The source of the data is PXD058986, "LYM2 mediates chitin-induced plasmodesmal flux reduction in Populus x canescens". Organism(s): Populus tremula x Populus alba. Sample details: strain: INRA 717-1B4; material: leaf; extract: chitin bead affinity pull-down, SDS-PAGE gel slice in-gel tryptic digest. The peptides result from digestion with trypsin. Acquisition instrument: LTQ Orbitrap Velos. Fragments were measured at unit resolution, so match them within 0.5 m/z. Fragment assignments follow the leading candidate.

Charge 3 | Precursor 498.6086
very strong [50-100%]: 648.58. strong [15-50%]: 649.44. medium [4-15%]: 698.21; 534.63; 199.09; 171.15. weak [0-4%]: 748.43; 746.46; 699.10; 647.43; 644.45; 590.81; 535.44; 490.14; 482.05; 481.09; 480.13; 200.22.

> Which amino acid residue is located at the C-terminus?
Lysine (K)

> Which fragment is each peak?
y6 (746.46) | y9 2+ (534.63) | y10 2+ (590.81) | y11 2+ (648.58) | y12 2+ (698.21) | b2 (199.09) | b7 (748.43) | b5-H2O (480.13) | a2 (171.15)

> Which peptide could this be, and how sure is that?
VVDLAHIVADQWK (prob. 0.99)

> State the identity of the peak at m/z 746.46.
You are looking at y6 at m/z 746.46, which corresponds to the last 6 residues (VADQWK), charge 1+.